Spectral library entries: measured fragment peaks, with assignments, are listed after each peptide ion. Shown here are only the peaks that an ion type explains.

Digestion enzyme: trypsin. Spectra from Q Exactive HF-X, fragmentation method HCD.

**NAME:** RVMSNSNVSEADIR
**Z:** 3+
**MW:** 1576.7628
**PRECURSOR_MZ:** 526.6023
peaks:
add_peak(120.083, 11) [b2-NH3^2+]
add_peak(175.122, 22) [y1]
add_peak(288.207, 95) [y2]
add_peak(329.166, 12) [b6-H2O^2+]
add_peak(387.223, 18) [b3]
add_peak(474.272, 31) [y4]
add_peak(588.300, 30) [b5]
add_peak(603.318, 36) [y5]
add_peak(657.321, 13) [b6-H2O]
add_peak(675.333, 27) [b6]
add_peak(690.350, 100) [y6]
add_peak(772.350, 9) [b7-NH3]
add_peak(789.380, 78) [b7]
Certainty: 0.99